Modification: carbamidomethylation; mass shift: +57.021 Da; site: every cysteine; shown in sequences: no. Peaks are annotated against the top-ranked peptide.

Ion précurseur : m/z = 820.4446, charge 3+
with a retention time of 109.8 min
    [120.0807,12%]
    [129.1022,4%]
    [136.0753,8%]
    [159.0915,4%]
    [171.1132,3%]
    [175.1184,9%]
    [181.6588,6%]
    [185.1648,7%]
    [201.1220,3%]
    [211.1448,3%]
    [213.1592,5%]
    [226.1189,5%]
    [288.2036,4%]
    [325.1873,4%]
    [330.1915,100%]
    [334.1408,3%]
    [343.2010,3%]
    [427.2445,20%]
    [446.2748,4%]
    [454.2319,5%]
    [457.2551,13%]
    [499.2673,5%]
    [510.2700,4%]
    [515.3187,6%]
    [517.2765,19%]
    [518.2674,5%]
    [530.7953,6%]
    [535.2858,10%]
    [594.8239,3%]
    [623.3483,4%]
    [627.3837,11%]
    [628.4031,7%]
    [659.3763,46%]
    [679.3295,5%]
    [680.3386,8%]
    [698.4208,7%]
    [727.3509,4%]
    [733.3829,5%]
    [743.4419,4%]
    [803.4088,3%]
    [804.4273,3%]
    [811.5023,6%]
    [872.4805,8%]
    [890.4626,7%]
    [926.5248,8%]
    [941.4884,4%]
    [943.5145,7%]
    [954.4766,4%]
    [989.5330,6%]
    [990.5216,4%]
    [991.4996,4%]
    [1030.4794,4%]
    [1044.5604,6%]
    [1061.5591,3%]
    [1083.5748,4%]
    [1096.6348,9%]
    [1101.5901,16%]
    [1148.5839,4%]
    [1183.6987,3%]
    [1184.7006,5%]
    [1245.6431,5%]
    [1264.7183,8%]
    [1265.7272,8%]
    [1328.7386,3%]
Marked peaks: 171.1132 is b2, 175.1184 is y1, 288.2036 is y2, 530.7953 is b11++, 594.8239 is b13++, 628.4031 is y6, 680.3386 is b7, 743.4419 is y7, 872.4805 is y8, 890.4626 is b9, 943.5145 is y9, 989.5330 is b10, 1044.5604 is y10, 1083.5748 is y11-H2O, 1101.5901 is y11, 1245.6431 is b14, 1328.7386 is y14
Best match: IGSAHDVPLVAAGGLGTAEDVAAVLR (0.99)
Theoretical neutral mass: 2458.3180 Da
Precursor mass error: -2.4 ppm
Bond coverage: 16 of 25
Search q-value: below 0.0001
Organism: Mycobacterium tuberculosis
Precursor neutral mass: 2458.312 Da

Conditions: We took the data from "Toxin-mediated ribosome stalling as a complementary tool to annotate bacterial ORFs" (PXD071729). This sample is of Mycobacterium tuberculosis H37Rv origin. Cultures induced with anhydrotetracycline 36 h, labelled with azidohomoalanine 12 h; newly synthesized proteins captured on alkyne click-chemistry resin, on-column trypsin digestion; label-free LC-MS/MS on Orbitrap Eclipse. Proteins were cut into peptides with trypsin. For these measurements the instrument was Orbitrap Eclipse.